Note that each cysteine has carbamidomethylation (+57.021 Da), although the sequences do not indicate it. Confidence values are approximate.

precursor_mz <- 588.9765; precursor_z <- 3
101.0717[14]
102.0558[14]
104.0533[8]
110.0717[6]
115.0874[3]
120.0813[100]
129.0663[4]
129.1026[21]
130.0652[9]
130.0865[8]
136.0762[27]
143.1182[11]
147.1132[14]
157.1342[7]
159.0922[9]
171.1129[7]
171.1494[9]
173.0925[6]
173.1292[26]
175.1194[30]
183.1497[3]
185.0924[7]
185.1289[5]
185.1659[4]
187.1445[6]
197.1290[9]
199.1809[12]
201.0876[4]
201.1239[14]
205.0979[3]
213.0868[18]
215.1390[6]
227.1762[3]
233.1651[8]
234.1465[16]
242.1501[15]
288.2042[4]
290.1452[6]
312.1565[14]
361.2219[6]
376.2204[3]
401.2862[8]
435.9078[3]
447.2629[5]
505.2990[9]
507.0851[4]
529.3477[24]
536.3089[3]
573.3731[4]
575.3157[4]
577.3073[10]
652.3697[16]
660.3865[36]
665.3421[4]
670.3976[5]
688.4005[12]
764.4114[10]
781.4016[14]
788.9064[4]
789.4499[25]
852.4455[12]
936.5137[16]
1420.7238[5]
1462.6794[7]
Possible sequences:
- TVVNWEALAEFGTISK 90%
Modified residues: none
Formula: C81H125N19O25
Monoisotopic mass: 1763.9094 Da
Precursor mass error: -1.0 ppm
Explained intensity: 37%
Backbone bonds with an ion: 7 of 15
Protein: Lysine decarboxylase-like protein (Tb05.30H13.580, Q57VB7)
Protein's organism: Trypanosoma brucei
Assignments:
| m/z | ion |
|---|---|
| 147.1132 | y1 |
| 234.1465 | y2 |
| 505.2990 | y5 |
| 652.3697 | y6 |
| 781.4016 | y7 |
| 852.4455 | y8 |
| 201.1239 | b2 |
| 129.1026 | y1-H2O |
| 130.0865 | y1-NH3 |
| 173.1292 | a2 |
| 102.0558 | immonium E |
| 120.0813 | immonium F |
| 159.0922 | immonium W |

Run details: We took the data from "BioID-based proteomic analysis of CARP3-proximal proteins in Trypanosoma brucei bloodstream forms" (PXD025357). Sample organism: Trypanosoma brucei. Conditions of this sample: material: cells; time: bloodstream form. enzyme=trypsin. The mass spectrometer was Q Exactive. Fragments with a clear isotope pattern were recalculated as singly charged ions.